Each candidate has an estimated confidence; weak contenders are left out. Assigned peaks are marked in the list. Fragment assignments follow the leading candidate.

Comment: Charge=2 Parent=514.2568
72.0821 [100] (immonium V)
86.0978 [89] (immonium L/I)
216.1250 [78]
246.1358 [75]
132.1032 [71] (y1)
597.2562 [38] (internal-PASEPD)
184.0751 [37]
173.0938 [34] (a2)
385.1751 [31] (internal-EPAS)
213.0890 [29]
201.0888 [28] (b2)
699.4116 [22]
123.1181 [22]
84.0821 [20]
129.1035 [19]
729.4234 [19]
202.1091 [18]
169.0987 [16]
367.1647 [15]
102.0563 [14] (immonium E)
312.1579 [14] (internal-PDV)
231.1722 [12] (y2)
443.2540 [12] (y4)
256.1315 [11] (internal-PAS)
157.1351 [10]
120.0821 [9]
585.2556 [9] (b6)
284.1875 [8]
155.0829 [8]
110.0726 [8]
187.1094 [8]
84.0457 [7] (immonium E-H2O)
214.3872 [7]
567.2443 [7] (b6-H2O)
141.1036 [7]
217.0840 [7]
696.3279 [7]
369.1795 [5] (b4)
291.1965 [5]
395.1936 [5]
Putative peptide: AEPASEPDVL [0.98]
Molecular formula: C44H70N10O18
Calculated mass: 1026.4870 Da
Explained intensity: 51%
From protein: MAX gene-associated protein (MGA, Q8IWI9)
Organism: Homo sapiens
Order not fixed by the main ion series: A1-E2, P3-A4, S5-E6, P7-D8

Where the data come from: Material from Homo sapiens was analysed. Recorded for this sample: strain: HAP1; material: cultured cells; extract: HLA class I immunopeptides (W6/32 immunoprecipitation). A protease was not used on the sample before the peptides were measured. Instrument = Q Exactive HF; fragmentation = HCD.